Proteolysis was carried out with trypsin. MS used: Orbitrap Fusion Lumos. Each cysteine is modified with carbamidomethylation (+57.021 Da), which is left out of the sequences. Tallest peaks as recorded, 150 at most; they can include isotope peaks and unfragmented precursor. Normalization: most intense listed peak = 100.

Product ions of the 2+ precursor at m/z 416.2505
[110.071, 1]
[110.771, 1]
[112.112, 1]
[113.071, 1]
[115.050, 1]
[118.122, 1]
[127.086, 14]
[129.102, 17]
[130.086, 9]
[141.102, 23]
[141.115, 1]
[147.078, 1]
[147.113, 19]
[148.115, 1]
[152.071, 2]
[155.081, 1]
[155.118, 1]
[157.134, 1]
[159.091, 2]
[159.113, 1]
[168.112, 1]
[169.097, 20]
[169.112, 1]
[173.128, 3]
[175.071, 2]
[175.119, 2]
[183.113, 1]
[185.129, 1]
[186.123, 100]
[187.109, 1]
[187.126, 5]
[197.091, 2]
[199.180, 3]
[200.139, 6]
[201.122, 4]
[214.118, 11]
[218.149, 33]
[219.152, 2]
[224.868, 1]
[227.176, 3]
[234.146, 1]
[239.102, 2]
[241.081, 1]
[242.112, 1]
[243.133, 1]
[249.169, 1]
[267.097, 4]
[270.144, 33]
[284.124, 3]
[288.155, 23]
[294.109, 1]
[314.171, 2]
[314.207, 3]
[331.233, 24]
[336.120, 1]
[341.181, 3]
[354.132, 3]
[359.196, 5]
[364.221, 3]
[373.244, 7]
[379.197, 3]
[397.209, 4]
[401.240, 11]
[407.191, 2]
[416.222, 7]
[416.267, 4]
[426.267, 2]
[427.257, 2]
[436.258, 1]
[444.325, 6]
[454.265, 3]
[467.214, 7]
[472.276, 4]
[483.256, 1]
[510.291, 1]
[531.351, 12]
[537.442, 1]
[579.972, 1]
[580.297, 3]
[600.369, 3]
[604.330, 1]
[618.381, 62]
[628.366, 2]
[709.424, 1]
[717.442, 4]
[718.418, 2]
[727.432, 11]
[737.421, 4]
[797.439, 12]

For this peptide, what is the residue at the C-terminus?
Lysine (K).

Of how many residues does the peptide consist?
Its length is 8 residues.

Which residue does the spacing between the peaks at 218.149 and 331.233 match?
Gap 113.084: leucine or isoleucine (L/I), residue mass 113.084.

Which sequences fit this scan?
{"NVSSLLAK": 0.99}

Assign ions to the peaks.
y1	147.113
y2	218.149
y3	331.233
y5	531.351
y6	618.381
y7	717.442
b2	214.118
y1-H2O	129.102
y1-NH3	130.086
y2-H2O	200.139
y2-NH3	201.122
y3-NH3	314.207
y6-H2O	600.369
b2-NH3	197.091
b3-NH3	284.124
b5-H2O	483.256
a2	186.123
int(SS-CO)	147.078
int(LA-CO)	157.134
int(VS-CO)	159.113
int(VS-H2O)	169.097
int(SS)	175.071
int(LA)	185.129
int(VS)	187.109
int(LL-CO)	199.180
int(LL)	227.176
int(SSL-H2O)	270.144
int(SSL)	288.155
int(SSLL)	401.240
y1+i	148.115
a2+i	187.126
y2+i	219.152

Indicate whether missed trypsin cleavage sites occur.
No missed sites.

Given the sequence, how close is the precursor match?
The calculated value is m/z 416.2504, and the resulting error is +0.3 ppm.